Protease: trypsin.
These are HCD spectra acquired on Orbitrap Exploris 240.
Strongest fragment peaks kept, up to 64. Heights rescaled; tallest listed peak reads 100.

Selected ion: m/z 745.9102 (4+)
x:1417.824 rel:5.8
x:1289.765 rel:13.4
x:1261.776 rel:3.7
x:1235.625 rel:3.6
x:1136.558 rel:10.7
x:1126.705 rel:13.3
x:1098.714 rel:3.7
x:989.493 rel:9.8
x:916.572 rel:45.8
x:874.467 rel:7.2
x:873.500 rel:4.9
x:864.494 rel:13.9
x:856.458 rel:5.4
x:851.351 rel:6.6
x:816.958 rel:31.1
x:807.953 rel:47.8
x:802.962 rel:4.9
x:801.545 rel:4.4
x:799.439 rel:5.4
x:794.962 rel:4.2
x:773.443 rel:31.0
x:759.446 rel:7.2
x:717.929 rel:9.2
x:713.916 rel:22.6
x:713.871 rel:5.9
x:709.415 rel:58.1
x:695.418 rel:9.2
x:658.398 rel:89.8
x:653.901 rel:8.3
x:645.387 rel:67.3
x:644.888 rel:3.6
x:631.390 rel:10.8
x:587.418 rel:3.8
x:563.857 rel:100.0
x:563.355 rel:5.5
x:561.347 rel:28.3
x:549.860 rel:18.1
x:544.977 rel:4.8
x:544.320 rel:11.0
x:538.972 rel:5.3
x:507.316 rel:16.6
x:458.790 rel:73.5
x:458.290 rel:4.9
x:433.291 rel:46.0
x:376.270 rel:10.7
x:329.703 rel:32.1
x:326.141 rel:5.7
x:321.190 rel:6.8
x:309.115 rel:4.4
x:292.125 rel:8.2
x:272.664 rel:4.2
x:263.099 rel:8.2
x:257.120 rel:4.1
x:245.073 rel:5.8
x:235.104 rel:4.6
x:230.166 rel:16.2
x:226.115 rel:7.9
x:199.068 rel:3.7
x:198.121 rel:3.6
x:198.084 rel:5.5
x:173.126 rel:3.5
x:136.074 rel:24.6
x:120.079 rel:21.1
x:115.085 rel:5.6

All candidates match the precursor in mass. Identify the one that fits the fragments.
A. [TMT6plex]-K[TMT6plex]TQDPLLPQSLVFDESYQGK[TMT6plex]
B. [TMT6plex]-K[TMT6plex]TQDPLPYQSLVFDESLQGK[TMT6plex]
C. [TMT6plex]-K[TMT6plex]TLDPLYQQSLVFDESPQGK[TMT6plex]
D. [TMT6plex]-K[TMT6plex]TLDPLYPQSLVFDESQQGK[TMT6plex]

Selected: C, [TMT6plex]-K[TMT6plex]TLDPLYQQSLVFDESPQGK[TMT6plex]. The b and y ions that match come to 4 for A, 4 for B, 23 for C and 12 for D.

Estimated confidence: 0.99
Fragment assignments: 120.08 = immonium F, 136.07 = immonium Y, 198.12 = int. PQ-CO, 226.12 = int. PQ, 230.17 = tag ion, 235.10 = int. FD-CO, 245.07 = int. DE, 257.12 = int. QQ, 263.10 = int. FD, 272.66 = y3-NH3++, 292.13 = int. YQ, 321.19 = y4-NH3++, 329.70 = y4++, 376.27 = y1, 433.29 = y2, 458.79 = b4++, 507.32 = b5++, 544.32 = y3-NH3, 561.35 = y3, 563.86 = b6++, 587.42 = b1, 645.39 = b7++, 658.40 = y4, 709.42 = b8++, 773.44 = b9++, 801.55 = b3, 807.95 = b10-H2O++, 816.96 = b10++, 856.46 = y6-H2O, 864.49 = b11-H2O++, 873.50 = b11++, 874.47 = y6, 916.57 = b4, 989.49 = y7, 1098.71 = a6, 1126.71 = b6, 1136.56 = y8, 1235.63 = y9, 1261.78 = a7, 1289.77 = b7, 1417.82 = b8